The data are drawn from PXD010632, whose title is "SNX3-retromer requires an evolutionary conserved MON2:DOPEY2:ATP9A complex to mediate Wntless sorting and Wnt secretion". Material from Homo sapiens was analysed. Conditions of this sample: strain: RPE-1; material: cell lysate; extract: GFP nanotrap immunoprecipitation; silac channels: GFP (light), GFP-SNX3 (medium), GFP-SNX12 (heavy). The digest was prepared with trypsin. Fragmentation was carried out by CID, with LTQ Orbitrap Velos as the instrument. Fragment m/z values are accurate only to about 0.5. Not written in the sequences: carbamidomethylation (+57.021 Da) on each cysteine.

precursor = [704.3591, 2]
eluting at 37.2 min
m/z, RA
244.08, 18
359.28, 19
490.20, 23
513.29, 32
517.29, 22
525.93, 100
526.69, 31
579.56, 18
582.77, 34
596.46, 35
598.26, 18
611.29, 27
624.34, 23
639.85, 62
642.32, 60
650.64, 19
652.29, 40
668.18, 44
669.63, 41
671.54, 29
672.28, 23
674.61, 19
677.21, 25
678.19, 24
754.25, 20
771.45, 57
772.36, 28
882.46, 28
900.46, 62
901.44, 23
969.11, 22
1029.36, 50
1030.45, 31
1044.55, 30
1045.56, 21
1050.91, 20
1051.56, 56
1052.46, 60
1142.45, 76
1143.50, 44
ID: EK[Label:13C(6)15N(2)]LEEEENLTR[Label:13C(6)15N(4)]
Confidence in the match: 0.99
Modified residues: a heavy SILAC label on K2 and a heavy SILAC label on R11
Monoisotopic mass: 1406.7008 Da
Precursor mass error: +2.0 ppm
Intensity explained: 44%
Cleavages seen: 7 of 10
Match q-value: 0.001
From protein: Leucine zipper protein 1 (LUZP1, Q86V48)
Location: 94-104
Organism: Homo sapiens
Precursor neutral mass: 1406.704 Da
Residues the ladder does not order: N8-R11
Fragment annotation: b(4)-H2O at 490.20, y(4) at 513.29, y(5)-H2O at 624.34, y(10)^2+ at 639.85, y(5) at 642.32, y(6)-NH3 at 754.25, y(6) at 771.45, y(6) isotope at 772.36, y(7)-H2O at 882.46, y(7) at 900.46, y(7) isotope at 901.44, y(8) at 1029.36, y(8) isotope at 1030.45, y(9) at 1142.45, y(9) isotope at 1143.50